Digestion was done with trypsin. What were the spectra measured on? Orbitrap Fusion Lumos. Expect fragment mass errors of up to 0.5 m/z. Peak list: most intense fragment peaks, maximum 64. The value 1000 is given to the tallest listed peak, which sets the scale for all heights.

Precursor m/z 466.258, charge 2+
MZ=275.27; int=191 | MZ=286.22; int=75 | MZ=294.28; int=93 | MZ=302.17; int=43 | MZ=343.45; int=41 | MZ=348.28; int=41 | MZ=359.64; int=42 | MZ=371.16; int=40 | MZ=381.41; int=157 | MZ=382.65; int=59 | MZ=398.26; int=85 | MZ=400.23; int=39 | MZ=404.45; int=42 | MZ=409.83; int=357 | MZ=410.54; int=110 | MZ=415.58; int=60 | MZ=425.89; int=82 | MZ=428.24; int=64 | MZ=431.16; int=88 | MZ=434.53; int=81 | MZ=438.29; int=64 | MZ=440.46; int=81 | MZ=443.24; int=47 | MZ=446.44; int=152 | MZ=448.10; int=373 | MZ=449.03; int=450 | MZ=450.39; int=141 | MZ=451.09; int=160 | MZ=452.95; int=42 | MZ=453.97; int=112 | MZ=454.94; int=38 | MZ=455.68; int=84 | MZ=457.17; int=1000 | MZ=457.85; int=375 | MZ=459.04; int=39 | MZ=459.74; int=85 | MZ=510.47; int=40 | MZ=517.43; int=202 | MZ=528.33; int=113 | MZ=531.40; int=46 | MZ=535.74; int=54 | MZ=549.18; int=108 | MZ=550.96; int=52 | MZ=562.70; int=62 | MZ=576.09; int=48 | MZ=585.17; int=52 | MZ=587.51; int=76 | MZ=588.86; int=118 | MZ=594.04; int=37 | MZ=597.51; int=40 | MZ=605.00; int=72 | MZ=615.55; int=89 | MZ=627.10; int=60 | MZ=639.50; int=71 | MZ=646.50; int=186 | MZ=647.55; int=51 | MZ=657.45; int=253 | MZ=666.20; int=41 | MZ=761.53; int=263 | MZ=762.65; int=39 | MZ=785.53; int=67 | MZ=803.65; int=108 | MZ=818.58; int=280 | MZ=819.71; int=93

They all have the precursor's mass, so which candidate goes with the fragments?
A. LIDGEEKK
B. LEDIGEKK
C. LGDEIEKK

Which one? C, LGDEIEKK. b and y ions matched in the spectrum: 7 for A, 7 for B and 13 for C.

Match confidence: 99%
Fragment assignments: 457.17 -> precursor-H2O 2+; 409.83 -> y7 2+; 818.58 -> y7; 761.53 -> y6; 657.45 -> b6; 517.43 -> y4; 275.27 -> y2; 646.50 -> y5; 381.41 -> y6 2+; 528.33 -> b5; 819.71 -> y7 M+1; 286.22 -> b3; 639.50 -> b6-H2O; 785.53 -> b7; 647.55 -> y5 M+1; 404.45 -> y3; 762.65 -> y6 M+1